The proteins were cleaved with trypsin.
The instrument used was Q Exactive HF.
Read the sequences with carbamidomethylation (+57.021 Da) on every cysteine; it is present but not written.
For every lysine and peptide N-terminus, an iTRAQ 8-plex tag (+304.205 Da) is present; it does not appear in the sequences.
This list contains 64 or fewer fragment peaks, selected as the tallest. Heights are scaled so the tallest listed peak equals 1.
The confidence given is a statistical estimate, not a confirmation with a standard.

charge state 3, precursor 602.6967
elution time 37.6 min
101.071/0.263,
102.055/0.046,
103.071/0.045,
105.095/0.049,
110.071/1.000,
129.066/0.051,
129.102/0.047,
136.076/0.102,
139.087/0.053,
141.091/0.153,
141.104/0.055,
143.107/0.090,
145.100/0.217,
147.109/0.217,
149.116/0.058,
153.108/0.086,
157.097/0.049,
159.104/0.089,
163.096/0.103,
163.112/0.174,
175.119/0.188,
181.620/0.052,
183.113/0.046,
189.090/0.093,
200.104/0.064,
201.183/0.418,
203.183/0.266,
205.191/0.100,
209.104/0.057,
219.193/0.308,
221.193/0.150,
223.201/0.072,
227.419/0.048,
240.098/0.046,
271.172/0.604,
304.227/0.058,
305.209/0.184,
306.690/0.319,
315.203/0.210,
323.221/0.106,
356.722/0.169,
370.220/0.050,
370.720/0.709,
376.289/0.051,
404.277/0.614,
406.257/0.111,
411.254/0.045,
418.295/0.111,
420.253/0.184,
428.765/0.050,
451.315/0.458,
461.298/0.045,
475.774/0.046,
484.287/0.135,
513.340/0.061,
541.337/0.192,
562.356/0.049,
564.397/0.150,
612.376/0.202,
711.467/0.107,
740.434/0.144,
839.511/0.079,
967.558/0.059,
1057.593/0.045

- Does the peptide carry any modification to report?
  None.

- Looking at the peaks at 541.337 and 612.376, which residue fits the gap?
  The two peaks differ by 71.039; this matches alanine (A), residue mass 71.037.

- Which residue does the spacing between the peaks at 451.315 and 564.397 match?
  Gap: 113.082 | Match: leucine or isoleucine (L/I) | Residue mass: 113.084

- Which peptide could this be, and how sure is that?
  VHAQVQQFLK (near certain)

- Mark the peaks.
  m/z 101.071: immonium Q
m/z 110.071: immonium H
m/z 200.104: internal AQ
m/z 209.104: internal HA
m/z 271.172: b2(2+)
m/z 305.209: intact tag
m/z 306.690: b3(2+)
m/z 370.720: b4(2+)
m/z 376.289: a1
m/z 404.277: b1
m/z 411.254: b5-H2O(2+)
m/z 420.253: b5(2+)
m/z 451.315: y1
m/z 475.774: b6-NH3(2+)
m/z 484.287: b6(2+)
m/z 513.340: a2
m/z 541.337: b2
m/z 564.397: y2
m/z 612.376: b3
m/z 711.467: y3
m/z 740.434: b4
m/z 967.558: b6

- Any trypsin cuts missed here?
  Missed cleavages: none.

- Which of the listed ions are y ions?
  y1, y2 and y3.

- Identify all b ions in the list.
  b1, b2, b3, b4, b5 and b6.